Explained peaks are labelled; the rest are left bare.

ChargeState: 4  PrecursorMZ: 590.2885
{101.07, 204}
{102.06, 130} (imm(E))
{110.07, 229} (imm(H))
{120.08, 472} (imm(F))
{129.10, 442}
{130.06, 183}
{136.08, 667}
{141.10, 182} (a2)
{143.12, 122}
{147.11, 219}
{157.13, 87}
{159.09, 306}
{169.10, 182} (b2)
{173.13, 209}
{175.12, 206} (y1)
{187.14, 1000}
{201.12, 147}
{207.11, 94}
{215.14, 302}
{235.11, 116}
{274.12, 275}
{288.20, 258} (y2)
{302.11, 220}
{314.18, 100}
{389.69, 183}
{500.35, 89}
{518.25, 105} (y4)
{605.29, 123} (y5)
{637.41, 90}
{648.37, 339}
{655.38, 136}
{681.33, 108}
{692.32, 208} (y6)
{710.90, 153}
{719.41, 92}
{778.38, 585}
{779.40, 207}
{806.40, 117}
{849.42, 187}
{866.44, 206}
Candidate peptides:
* PAFEIIDTDHDGK[+114.0429]ISSDDLR (moderate)

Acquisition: The sample originates from Arabidopsis thaliana. Recorded for this sample: material: seedling; treatment: dexamethasone (DEX); dose: 10 uM; time: 6 h; medium: Murashige and Skoog medium; extract: ubiquitin remnant (K-ε-GG) peptide immunoprecipitation. Peptides were produced with trypsin as the protease. The spectra come from Q Exactive Plus, and fragmentation was by HCD.